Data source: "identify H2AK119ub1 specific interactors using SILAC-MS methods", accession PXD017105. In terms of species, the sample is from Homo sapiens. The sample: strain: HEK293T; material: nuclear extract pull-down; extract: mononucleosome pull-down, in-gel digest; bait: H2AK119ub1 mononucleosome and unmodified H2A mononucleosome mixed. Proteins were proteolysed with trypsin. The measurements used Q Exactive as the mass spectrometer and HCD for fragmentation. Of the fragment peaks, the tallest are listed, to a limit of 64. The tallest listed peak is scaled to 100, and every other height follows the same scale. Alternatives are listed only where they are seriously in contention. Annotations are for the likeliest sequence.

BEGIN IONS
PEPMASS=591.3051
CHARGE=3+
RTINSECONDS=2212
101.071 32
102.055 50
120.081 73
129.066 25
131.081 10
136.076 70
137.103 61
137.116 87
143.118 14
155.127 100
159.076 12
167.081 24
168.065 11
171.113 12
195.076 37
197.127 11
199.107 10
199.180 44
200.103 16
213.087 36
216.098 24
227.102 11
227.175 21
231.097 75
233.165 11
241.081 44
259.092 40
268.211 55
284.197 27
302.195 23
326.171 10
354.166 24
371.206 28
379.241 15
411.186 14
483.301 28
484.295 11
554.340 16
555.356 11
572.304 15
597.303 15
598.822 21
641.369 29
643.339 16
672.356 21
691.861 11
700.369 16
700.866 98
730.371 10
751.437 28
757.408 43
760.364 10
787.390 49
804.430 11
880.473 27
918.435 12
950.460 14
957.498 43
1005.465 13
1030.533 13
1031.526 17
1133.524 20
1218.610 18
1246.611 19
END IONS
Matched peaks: 101.071 imm Q | 102.055 a1 | 120.081 imm F | 131.081 int. SA-CO | 136.076 imm Y | 137.116 y1-H2O | 143.118 int. LG-CO | 155.127 y1 | 159.076 int. SA | 171.113 int. LG | 199.107 int. PE-CO | 216.098 int. SQ | 227.102 int. PE | 231.097 a2 | 241.081 b2-H2O | 259.092 b2 | 268.211 y2 | 354.166 b3-H2O | 371.206 int. GFR(+10) | 379.241 y3-NH3 | 411.186 b4-H2O | 483.301 y4 | 554.340 y5 | 598.822 y10++ | 641.369 y6 | 672.356 y11++ | 691.861 y12-H2O++ | 700.866 y12++ | 757.408 y13++ | 804.430 y7 | 950.460 b8-H2O | 1030.533 y9
Proposed sequence: EELGFR(+10)PEYSASQLK(+8) (prob. 0.99)
Modifications: a heavy SILAC label on R6 and a heavy SILAC label on K15
Precursor error: +1.5 ppm
Matched intensity: 61%
Cleavages seen: 11 of 14
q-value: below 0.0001
From protein: Poly [ADP-ribose] polymerase 1 (PARP1, P09874)
Protein positions: 168-182
Taxon: Homo sapiens
Observed mass: 1770.893 Da
Order not fixed by the main ion series: P7-E8, S12-Q13